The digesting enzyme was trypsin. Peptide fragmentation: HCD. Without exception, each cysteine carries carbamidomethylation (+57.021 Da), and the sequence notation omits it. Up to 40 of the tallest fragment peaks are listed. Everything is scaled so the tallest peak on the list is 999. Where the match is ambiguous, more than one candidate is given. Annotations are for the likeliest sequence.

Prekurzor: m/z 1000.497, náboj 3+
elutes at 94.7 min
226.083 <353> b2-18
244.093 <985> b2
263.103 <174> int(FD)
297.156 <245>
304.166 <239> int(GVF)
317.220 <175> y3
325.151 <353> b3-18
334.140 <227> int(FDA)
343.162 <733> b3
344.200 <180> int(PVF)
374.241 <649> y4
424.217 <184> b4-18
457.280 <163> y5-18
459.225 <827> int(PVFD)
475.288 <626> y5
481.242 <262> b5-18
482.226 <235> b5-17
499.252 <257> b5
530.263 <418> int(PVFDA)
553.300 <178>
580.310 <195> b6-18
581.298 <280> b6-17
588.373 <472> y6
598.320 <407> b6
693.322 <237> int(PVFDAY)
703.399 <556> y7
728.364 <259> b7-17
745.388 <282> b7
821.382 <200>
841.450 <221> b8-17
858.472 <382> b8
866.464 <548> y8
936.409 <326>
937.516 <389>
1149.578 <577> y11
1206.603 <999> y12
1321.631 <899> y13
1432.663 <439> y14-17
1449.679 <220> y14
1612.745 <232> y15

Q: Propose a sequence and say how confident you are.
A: {"ENVVGVFLPVFDAYQDGPDAYDLTGLGK": "99%"}

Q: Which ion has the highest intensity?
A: The m/z 1206.603 peak is y12, meaning the last 12 residues (GPDAYDLTGLGK), charge 1+.